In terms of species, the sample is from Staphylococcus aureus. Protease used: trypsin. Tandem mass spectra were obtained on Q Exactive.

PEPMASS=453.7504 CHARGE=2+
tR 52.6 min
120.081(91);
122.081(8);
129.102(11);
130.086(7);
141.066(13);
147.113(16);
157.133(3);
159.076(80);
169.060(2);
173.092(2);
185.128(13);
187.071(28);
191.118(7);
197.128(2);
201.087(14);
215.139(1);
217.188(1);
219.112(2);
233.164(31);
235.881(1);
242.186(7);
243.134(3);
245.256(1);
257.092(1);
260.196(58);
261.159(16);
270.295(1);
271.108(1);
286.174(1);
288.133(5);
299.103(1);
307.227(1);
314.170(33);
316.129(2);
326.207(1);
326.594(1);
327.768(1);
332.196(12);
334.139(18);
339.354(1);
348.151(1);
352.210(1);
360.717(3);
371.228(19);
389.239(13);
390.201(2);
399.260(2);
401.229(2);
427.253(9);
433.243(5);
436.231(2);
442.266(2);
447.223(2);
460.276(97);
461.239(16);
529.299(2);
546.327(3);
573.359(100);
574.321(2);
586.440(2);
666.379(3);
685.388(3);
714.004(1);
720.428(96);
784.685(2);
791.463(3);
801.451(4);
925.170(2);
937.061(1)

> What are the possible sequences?
DAFLAELK
Conf.: firm, 99%
Could also be: none close

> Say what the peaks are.
120.081 [F immonium], 129.102 [y1-H2O], 130.086 [y1-NH3], 147.113 [y1], 157.133 [int(LA-CO)], 159.076 [a2], 169.060 [b2-H2O], 173.092 [int(AE-CO)], 185.128 [int(LA)], 187.071 [b2], 191.118 [int(AF-CO)], 201.087 [int(AE)], 215.139 [int(EL-CO)], 219.112 [int(AF)], 233.164 [int(FL-CO)], 242.186 [y2-H2O], 243.134 [int(EL)], 260.196 [y2], 261.159 [int(FL)], 314.170 [int(LAE)], 316.129 [b3-H2O], 332.196 [int(AFL)], 334.139 [b3], 360.717 [y6++], 371.228 [y3-H2O], 389.239 [y3], 427.253 [int(LAEL)], 442.266 [y4-H2O], 447.223 [b4], 460.276 [y4], 461.239 [int(FLAE)], 573.359 [y5], 720.428 [y6], 791.463 [y7]